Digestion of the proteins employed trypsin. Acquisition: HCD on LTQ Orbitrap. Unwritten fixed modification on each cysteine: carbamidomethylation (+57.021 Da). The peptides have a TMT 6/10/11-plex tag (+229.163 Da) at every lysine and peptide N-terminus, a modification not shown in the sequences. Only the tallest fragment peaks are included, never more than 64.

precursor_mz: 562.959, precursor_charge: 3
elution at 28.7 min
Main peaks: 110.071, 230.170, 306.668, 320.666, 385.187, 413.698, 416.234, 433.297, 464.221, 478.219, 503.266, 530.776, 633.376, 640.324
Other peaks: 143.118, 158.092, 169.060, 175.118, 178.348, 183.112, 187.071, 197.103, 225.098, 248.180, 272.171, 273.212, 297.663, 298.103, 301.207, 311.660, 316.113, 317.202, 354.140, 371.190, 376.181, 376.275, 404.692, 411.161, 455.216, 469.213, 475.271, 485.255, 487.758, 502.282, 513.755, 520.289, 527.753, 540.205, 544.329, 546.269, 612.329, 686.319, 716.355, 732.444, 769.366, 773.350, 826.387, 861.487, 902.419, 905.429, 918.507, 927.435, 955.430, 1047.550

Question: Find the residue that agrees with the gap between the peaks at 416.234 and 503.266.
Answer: The distance between the peaks is 87.032, which fits the residue mass of serine (S), 87.032.

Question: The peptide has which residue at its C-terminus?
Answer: Lysine, K.

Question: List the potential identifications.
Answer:
  ADSHEGEVAEGK [very high]

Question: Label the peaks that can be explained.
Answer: 110.07 = imm. H, 169.06 = internal EG-H2O, 187.07 = internal EG, 197.10 = internal SH-CO, 225.10 = internal SH, 230.17 = intact tag, 273.21 = a1, 298.10 = internal EGE-H2O, 301.21 = b1, 311.66 = b4-H2O++, 316.11 = internal EGE, 320.67 = b4++, 354.14 = internal SHE, 376.18 = b5-H2O++, 376.28 = y1, 385.19 = b5++, 404.69 = b6-H2O++, 411.16 = internal SHEG, 413.70 = b6++, 416.23 = b2, 433.30 = y2, 469.21 = b7-H2O++, 475.27 = a3, 478.22 = b7++, 485.26 = b3-H2O, 503.27 = b3, 527.75 = b8++, 544.33 = y3-H2O, 612.33 = a4, 633.38 = y4, 640.32 = b4, 732.44 = y5, 769.37 = b5, 826.39 = b6, 861.49 = y6, 918.51 = y7, 927.44 = a7, 955.43 = b7, 1047.55 = y8

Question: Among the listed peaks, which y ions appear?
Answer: y1, y2, y4, y5, y6, y7 and y8.

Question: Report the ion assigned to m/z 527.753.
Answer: For m/z 527.753, the assignment is b8++: the first 8 residues (ADSHEGEV), charge 2+.

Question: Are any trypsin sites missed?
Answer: No, none.

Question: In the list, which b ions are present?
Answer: b1, b2, b3, b4, b5, b6, b7 and b8.